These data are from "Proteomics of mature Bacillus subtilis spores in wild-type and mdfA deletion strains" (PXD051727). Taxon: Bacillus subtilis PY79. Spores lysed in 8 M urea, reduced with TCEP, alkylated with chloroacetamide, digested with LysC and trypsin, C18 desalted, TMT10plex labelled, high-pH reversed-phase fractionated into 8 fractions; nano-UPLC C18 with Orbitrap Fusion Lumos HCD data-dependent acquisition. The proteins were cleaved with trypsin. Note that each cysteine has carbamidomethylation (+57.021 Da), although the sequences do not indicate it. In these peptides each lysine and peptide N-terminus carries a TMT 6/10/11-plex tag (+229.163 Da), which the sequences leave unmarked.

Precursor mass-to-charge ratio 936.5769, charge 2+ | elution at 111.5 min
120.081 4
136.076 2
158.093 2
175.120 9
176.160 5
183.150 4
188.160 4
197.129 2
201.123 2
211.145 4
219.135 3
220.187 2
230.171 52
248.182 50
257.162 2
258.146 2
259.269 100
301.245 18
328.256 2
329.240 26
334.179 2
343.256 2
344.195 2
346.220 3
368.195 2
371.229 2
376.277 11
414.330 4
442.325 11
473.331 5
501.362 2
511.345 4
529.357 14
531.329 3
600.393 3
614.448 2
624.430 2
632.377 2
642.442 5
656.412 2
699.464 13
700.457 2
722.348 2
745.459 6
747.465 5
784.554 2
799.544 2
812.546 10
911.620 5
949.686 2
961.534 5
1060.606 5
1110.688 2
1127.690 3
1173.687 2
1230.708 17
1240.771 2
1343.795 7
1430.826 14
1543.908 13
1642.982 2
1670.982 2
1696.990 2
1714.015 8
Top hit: VISIGIVSELTGLSVR
Est. probability: 90%
Elemental formula: C81[13C]4H151N20[15N]O25; Monoisotopic mass: 1871.1295 Da; Error: +5.2 ppm; Bonds covered: 11 of 15; Source protein: HTH-type transcriptional regulator TnrA (tnrA, Q45666); Residues the ladder does not order: S8-E9, G12-V15
Peak annotations:
y1-NH3 158.093
y1 175.120
internal-IS 201.123
whole tag 230.171
y2-NH3 257.162
internal-SIG 258.146
a1 301.245
b1 329.240
y3-NH3 344.195
internal-ISIG 371.229
a2 414.330
b2 442.325
a3 501.362
b3-H2O 511.345
b3 529.357
y5 531.329
a4 614.448
b4-H2O 624.430
y6 632.377
b4 642.442
b5 699.464
y7 745.459
a6 784.554
b6 812.546
b7 911.620
y9 961.534
y10 1060.606
b9 1127.690
y11 1173.687
y12 1230.708
b10 1240.771
y13 1343.795
y14 1430.826
y15 1543.908